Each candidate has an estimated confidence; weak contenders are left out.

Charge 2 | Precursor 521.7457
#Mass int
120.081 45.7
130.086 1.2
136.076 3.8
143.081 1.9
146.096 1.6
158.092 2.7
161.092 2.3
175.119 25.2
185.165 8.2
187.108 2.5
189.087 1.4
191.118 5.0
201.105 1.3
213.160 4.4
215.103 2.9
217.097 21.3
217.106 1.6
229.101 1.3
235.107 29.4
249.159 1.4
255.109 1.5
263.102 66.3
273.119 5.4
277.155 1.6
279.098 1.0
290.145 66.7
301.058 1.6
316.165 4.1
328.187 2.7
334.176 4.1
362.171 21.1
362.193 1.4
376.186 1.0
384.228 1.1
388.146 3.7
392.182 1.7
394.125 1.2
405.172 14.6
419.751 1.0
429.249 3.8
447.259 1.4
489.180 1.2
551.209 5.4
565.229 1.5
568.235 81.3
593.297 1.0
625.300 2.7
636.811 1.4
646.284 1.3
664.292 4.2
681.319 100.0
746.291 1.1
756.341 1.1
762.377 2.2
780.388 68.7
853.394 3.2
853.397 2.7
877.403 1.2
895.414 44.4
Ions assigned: {"120.081": "F immonium", "136.076": "Y immonium", "158.092": "y1-NH3", "175.119": "y1", "185.165": "internal-VL-CO", "187.108": "internal-DV-CO", "213.160": "internal-VL", "215.103": "internal-DV", "235.107": "a2", "249.159": "internal-LY-CO", "263.102": "b2", "273.119": "y2-NH3", "277.155": "internal-LY", "279.098": "internal-YD", "290.145": "y2", "328.187": "internal-DVL", "334.176": "a3", "362.171": "b3", "388.146": "y3-NH3", "392.182": "internal-LYD", "394.125": "internal-YDD", "405.172": "y3", "551.209": "y4-NH3", "568.235": "y4", "664.292": "y5-NH3", "681.319": "y5", "762.377": "y6-H2O", "780.388": "y6", "877.403": "y7-H2O", "895.414": "y7"}
Candidate peptides:
1. FDVLYDDR: 0.99
Modifications: none
Elemental formula: C47H67N11O16
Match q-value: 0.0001
Source protein: Proline--tRNA ligase (proS, Q99UK9)
Precursor neutral mass: 1041.477 Da

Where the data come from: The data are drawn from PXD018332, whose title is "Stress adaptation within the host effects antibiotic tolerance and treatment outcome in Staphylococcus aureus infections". Material from Staphylococcus aureus was analysed. Proteins were cut into peptides with trypsin. The instrument used was Q Exactive.